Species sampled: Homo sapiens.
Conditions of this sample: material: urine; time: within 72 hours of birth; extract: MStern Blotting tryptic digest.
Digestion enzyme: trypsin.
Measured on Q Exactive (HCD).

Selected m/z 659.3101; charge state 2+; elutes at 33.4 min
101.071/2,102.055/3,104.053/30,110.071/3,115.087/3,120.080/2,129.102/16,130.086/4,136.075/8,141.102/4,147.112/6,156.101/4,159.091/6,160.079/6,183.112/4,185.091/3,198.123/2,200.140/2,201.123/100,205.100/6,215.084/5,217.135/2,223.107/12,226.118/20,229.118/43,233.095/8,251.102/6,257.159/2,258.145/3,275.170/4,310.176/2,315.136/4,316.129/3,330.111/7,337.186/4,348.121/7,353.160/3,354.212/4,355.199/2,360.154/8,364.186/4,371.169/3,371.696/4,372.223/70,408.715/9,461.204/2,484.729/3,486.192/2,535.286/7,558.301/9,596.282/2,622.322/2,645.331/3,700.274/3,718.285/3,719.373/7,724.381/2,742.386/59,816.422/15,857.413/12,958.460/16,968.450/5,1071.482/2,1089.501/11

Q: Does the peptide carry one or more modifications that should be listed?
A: No, none.

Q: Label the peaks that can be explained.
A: 147.112 -> y1 +K; 275.170 -> y2 +Q; 372.223 -> y3 +P; 558.301 -> y4 +W; 645.331 -> y5 +S; 742.386 -> y6 +P; 371.696 -> y6^2+; 857.413 -> y7 +D; 958.460 -> y8 +T; 1089.501 -> y9 +M; 229.118 -> b2 +DI; 360.154 -> b3 +M; 461.204 -> b4 +T; 129.102 -> y1-18; 130.086 -> y1-17; 257.159 -> y2-18; 258.145 -> y2-17; 354.212 -> y3-18; 355.199 -> y3-17; 724.381 -> y6-18; 1071.482 -> y9-18; 201.123 -> a2; 185.091 -> internal-PS; 198.123 -> internal-PQ-28; 205.100 -> internal-MT-28; 215.084 -> internal-MT-18; 226.118 -> internal-PQ; 233.095 -> internal-MT; 330.111 -> internal-MTD-18; 348.121 -> internal-MTD; 353.160 -> internal-PSW-18; 371.169 -> internal-PSW; 596.282 -> internal-PSWPQ; 101.071 -> imm(Q); 104.053 -> imm(M); 159.091 -> imm(W)

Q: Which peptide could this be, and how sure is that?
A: DIMTDPSWPQK (very strong, 99%)

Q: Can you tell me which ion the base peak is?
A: Ion a2 is the peak at m/z 201.123: the first 2 residues (DI), charge 1+, minus CO.

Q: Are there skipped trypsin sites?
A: No missed cleavages.

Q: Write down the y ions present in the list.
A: y1, y2, y3, y4, y5, y6, y7, y8 and y9.

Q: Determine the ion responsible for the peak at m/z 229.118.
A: Assignment for m/z 229.118: b2, i.e. the first 2 residues (DI), charge 1+.